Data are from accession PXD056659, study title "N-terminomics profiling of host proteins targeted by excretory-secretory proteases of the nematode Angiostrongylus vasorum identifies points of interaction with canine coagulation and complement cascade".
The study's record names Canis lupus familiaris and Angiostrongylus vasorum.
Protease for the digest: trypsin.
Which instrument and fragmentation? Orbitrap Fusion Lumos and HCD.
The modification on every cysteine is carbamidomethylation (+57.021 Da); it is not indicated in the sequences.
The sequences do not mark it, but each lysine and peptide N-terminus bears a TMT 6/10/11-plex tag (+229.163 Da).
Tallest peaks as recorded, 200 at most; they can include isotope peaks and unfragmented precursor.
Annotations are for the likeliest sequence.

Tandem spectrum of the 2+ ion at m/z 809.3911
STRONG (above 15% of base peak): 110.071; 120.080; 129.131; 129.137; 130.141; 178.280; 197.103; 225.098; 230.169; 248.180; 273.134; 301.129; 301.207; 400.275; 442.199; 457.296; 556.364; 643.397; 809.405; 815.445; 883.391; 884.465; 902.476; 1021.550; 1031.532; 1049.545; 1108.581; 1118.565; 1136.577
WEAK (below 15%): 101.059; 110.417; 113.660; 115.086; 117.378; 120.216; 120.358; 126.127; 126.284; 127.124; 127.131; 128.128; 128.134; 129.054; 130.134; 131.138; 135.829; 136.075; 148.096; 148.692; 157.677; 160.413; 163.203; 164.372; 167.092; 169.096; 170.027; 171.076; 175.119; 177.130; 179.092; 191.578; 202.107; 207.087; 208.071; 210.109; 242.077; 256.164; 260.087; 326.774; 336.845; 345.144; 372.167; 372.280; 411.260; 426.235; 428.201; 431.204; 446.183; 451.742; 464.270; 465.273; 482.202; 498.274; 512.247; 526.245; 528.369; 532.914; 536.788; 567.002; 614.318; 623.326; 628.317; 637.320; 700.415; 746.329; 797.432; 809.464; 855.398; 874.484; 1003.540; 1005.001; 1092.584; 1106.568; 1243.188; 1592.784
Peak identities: 110.071 = immonium H | 1136.577 = b10 | 902.476 = b8 | 815.445 = b7 | 1118.565 = b10-H2O | 1049.545 = b9 | 556.364 = b4 | 457.296 = b3 | 1021.550 = a9 | 1108.581 = a10 | 884.465 = b8-H2O | 301.207 = b1 | 400.275 = b2 | 643.397 = b5 | 230.169 = intact tag | 120.080 = immonium F | 273.134 = internal-HY-CO | 197.103 = internal-SH-CO | 301.129 = internal-HY | 225.098 = internal-SH | 129.137 = tag reporter | 1031.532 = b9-H2O | 129.131 = tag reporter | 130.141 = tag reporter | 130.134 = tag reporter | 528.369 = a4 | 131.138 = tag reporter | 136.075 = immonium Y | 482.202 = y3 | 127.131 = tag reporter | 128.128 = tag reporter | 260.087 = internal-SGD | 126.127 = tag reporter | 637.320 = b11++ | 127.124 = tag reporter | 372.280 = a2 | 700.415 = b6 | 345.144 = y2 | 874.484 = a8 | 256.164 = internal-VGV | 128.134 = tag reporter | 628.317 = b11-H2O++ | 242.077 = internal-SGD-H2O | 797.432 = b7-H2O | 372.167 = internal-FSH | 207.087 = internal-SH-H2O
Possible peptides:
- AVGVSGDSFSHYY - very high
Chemical formula: C71[13C]4H105N16[15N]O23
Monoisotopic mass: 1616.7674 Da
Mass error: +0.2 ppm